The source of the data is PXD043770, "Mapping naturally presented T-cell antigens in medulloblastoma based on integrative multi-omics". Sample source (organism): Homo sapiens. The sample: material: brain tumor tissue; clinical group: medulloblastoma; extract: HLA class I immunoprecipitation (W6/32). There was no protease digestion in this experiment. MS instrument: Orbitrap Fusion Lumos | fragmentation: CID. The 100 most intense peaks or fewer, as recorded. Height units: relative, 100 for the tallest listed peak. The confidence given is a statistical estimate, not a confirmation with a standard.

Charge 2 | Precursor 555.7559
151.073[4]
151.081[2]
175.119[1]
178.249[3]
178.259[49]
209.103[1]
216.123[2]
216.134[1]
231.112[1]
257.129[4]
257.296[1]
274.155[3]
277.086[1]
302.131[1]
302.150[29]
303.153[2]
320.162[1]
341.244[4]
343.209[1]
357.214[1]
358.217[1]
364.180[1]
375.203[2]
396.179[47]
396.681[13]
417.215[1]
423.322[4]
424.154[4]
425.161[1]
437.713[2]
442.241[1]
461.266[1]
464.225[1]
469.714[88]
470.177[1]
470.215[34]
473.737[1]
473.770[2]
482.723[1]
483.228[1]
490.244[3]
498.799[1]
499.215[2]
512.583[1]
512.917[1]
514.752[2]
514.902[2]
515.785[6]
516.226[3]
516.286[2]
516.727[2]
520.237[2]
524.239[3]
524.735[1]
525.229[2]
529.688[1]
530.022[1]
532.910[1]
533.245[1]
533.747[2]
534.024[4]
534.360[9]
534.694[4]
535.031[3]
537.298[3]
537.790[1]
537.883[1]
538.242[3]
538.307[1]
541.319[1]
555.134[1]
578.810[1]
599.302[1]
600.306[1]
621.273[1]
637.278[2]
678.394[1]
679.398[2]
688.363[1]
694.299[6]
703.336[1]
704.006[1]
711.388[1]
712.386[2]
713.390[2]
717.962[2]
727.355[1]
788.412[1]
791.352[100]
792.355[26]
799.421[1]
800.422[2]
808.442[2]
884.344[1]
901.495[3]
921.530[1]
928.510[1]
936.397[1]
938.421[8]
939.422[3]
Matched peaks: 175.119 (y1 +R), 490.244 (y3 +WE), 637.278 (y4 +M[Oxidation]), 694.299 (y5 +G), 791.352 (y6 +P), 396.179 (y6^2+), 938.421 (y7 +F), 469.714 (y7^2+), 520.237 (y8^2+ +T), 320.162 (b3 +ATF), 417.215 (b4 +P), 621.273 (b6 +GM[Oxidation]), 936.397 (b8 +WE), 727.355 (y6-64), 364.180 (y6-64^2+), 437.713 (y7-64^2+), 302.150 (b3-18), 303.153 (b3-18 isotope), 396.681 (y6^2+ isotope), 470.215 (y7^2+ isotope), 792.355 (y6 isotope), 939.422 (y7 isotope)
Peptide call: ATFPGM[Oxidation]WER
Estimated confidence: very high, 99%
Elemental formula: C50H71N13O14S
Matched intensity: 67%
Backbone bonds with an ion: 7 of 8
Observed mass: 1109.497 Da